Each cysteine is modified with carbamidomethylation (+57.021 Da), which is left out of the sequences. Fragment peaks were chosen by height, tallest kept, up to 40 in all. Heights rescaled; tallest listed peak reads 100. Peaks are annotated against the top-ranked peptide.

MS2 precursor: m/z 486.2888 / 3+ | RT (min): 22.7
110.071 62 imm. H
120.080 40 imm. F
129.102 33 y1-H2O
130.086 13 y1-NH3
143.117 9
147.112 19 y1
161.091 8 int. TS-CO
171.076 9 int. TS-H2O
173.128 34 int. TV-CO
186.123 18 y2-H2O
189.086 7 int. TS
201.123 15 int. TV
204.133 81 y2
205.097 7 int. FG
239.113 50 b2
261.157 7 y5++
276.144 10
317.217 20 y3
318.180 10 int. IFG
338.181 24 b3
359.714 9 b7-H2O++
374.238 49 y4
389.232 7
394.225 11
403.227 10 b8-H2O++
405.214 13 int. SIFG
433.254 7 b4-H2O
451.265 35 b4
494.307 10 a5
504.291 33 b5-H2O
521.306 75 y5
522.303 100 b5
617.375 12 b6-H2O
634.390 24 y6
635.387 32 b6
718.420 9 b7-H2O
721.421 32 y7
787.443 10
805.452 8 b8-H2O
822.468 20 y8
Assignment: HTVIALTSIFGIGK
P(correct): 0.99
Mods: none; Formula: C68H113N17O18; Precursor mass error: -0.3 ppm; Share of listed intensity explained: 95%; Bond coverage: 12 of 13; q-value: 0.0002

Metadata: For digestion, trypsin was used. Data were collected with HCD fragmentation on Q Exactive HF.